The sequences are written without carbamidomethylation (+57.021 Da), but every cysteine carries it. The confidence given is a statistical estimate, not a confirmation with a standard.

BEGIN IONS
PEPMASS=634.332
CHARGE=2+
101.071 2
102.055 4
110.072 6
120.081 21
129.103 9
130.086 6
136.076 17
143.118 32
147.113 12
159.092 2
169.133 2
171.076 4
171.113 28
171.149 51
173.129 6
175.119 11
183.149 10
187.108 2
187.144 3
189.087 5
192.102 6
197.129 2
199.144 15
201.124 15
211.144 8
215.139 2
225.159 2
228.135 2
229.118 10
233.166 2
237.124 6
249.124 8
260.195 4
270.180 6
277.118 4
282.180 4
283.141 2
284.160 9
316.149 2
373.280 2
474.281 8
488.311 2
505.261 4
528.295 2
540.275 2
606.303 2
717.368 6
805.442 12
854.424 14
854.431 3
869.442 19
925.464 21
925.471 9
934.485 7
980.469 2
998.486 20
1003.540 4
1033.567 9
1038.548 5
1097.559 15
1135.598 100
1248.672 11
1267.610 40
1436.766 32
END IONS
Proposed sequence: AVVESM[Oxidation]FDLIK, probability 99%
Mods: oxidation on M6
Molecular formula: C57H94N12O18S
Calculated monoisotopic mass: 1266.6530 Da
Intensity explained: 30%
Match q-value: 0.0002
Taxon: Sordaria macrospora
Measured neutral mass: 1266.649 Da
Order not shown by the fragments: A1-V2, S5-F7
Peak labels: {"imm(E)": 102.055, "imm(F)": 120.081, "y1-H2O": 129.103, "y1-NH3": 130.086, "a2": 143.118, "y1": 147.113, "b2": 171.113, "y2": 260.195, "b3": 270.180, "VES internal": 316.149, "y3": 373.280, "y4": 488.311, "y9-H2O++": 540.275, "y7-CH4SO": 805.442, "y7": 869.442, "y8-CH4SO": 934.485, "y8-H2O": 980.469, "y8": 998.486, "y9": 1097.559}

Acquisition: Species of origin: Sordaria macrospora. Sample details: material: mycelium; medium: biomalt maize medium (BMM), liquid; time: 3 days growth; extract: anti-TagRFP-T pulldown, in-gel tryptic digest. Digestion of the proteins employed trypsin. The instrument was Q Exactive HF. Processing: isotope clusters collapsed and converted to charge 1; other peaks left as measured.